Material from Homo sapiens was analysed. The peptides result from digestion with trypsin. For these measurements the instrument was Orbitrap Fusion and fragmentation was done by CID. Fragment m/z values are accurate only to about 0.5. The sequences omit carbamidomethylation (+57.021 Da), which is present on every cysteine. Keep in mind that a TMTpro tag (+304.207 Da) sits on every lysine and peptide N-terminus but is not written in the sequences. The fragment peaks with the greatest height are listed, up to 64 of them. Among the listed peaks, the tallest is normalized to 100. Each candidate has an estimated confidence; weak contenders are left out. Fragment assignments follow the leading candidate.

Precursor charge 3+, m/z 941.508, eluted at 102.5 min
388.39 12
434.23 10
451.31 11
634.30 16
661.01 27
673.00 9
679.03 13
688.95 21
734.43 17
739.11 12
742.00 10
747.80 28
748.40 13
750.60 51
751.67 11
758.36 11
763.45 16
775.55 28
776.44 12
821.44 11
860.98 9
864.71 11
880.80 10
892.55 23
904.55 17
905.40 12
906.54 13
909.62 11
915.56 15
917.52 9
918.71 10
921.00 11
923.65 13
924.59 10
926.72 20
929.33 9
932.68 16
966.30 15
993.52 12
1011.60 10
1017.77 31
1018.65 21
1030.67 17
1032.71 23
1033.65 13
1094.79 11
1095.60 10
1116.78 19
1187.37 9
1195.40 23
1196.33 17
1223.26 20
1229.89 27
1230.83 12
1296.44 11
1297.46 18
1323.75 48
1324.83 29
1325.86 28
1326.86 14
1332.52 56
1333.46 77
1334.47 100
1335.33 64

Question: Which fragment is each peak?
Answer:
| m/z | ion |
|---|---|
| 750.60 | y11 2+ |
| 1323.75 | b9 |
| 1017.77 | y6 |
| 1324.83 | b9 13C |
| 775.55 | y4 |
| 1229.89 | y8 |
| 892.55 | b5 |
| 1195.40 | y19 2+ |
| 1018.65 | y6 13C |
| 1116.78 | y7 |
| 904.55 | y5 |
| 1030.67 | y16 2+ |
| 763.45 | b4 |
| 915.56 | y14 2+ |
| 966.30 | y15 2+ |
| 776.44 | y4 13C |
| 739.11 | b11-H2O 2+ |
| 388.39 | y4 2+ |
| 905.40 | y5 13C |
| 993.52 | b6 |
| 1230.83 | y8 13C |
| 451.31 | y1 |

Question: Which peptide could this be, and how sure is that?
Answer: EAEEETTNDNGVLVLEPARK
Est. probability: 0.99
Alternative assignments: none

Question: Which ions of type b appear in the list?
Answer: b4, b5, b6 and b9.

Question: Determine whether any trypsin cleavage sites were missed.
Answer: Cleavage was missed after R19, for a total of 1.

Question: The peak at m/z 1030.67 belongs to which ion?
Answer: m/z 1030.67 corresponds to y16 2+, i.e. the last 16 residues (ETTNDNGVLVLEPARK), charge 2+.